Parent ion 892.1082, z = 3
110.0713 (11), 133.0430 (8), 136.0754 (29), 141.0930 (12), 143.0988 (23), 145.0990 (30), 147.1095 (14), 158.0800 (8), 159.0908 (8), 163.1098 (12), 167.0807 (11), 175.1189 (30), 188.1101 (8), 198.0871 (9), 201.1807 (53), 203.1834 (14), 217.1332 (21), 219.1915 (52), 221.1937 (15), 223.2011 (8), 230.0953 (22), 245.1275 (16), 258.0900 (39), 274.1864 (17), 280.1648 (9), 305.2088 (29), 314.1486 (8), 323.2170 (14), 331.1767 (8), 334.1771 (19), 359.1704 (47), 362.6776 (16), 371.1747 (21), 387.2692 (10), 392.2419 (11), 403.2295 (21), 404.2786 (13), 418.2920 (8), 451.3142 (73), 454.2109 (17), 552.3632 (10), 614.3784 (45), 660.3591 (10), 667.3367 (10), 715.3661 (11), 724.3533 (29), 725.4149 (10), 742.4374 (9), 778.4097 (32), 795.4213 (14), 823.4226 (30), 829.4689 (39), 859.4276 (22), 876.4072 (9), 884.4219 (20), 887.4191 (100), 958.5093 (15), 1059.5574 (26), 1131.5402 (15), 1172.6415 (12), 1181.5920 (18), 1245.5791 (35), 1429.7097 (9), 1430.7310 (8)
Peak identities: y_1+ (451.3142), y_2+ (614.3784), y_3+ (742.4374), y_4+ (829.4689), y_5+ (958.5093), y_6+ (1059.5574), y_7+ (1172.6415), y_9++ (715.3661), b_1+ (392.2419), b_3+ (667.3367), b_4+ (724.3533), b_5+ (887.4191), b_7+ (1131.5402), b_8+ (1245.5791), y_3-NH3+ (725.4149), b_4-CH4SO+ (660.3591), b_5-CH4SO+ (823.4226), a_5+ (859.4276), internal-PFN (359.1704), internal-PC(+57.02)L (371.1747), imm C(cam) (133.0430), imm Y (136.0754), tag ion (305.2088)
Call: (+304.21)-SM(+15.99)QGYPFNPC(+57.02)LTESQYK(+304.21) (high)
Modified residues: an iTRAQ 8-plex tag on the N-terminus, oxidation on M2, carbamidomethylation on C10 and an iTRAQ 8-plex tag on K17 | Elemental formula: C104[13C]14H180N28[15N]2O36S2 | Calculated mass: 2673.3028 Da | Mass error: -0.0 ppm | Share of listed intensity explained: 48% | Bonds covered: 13 of 16 | From protein: Arginine kinase Lit v 2 (B0FRF9) | Location: 130-146 | Organism: Penaeus vannamei | Residues whose order the peaks leave open: M2-Q3, P6-F7, P9-C10

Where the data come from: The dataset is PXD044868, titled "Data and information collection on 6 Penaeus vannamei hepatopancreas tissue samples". The sample was prepared from Penaeus vannamei. Recorded for this sample: material: hepatopancreas; treatment: white spot syndrome virus infection; time: 12 h post infection. The peptides come from proteins digested with trypsin. What were the spectra measured on? Q Exactive HF.